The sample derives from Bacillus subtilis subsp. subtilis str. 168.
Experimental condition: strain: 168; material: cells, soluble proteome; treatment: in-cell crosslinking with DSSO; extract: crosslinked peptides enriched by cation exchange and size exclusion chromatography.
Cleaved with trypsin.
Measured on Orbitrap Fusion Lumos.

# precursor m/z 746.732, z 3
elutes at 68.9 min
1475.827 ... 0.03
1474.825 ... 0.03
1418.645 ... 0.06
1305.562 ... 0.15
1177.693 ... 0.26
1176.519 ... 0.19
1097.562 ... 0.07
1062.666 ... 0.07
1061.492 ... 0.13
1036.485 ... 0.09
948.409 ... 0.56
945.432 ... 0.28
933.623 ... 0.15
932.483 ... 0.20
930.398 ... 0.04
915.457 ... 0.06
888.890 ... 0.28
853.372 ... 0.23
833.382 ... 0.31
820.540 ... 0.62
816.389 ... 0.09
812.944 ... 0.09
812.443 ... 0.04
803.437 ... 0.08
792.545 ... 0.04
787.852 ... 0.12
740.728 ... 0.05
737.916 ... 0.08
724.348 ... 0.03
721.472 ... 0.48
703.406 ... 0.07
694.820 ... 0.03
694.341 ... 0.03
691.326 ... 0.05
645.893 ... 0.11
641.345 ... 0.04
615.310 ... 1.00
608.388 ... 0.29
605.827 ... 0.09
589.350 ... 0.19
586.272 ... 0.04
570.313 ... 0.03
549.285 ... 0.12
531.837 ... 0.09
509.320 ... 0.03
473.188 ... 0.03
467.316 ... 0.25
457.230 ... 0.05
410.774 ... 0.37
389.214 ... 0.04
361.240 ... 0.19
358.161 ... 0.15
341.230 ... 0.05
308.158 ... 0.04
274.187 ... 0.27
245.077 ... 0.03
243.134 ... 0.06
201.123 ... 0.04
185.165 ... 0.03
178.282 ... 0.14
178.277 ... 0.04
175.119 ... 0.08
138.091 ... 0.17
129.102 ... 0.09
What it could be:
1) RLAPAVLVIEDIDSMPEDVR [0.99]
Theoretical neutral mass: 2237.1726 Da | Intensity explained: 73% | Bond coverage: 14 of 19 | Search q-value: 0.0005 | Taxon: Bacillus subtilis | Observed mass: 2237.174 Da | Residues whose order the peaks leave open: R1-A3, P4-A5, S14-M15, P16-E17
Annotation:
175.119	y1
243.134	internal IE
245.077	internal ED
274.187	y2
308.158	y5++
341.230	b3
358.161	internal IED
361.240	b7++
389.214	y3
410.774	b8++
457.230	internal VIED
467.316	b9++
473.188	internal EDID
509.320	b5
531.837	b10++
589.350	b11++
608.388	b6
615.310	y5
645.893	b12++
703.406	b13++
721.472	b7
737.916	b14-H2O++
740.728	p-H2O+++
792.545	a8
803.437	b15-H2O++
812.443	b15++
820.540	b8
833.382	y7
930.398	y8-H2O
933.623	b9
948.409	y8
1061.492	y9
1062.666	b10
1176.519	y10
1177.693	b11
1305.562	y11
1418.645	y12
1474.825	b14-H2O
1475.827	b14-H2O iso1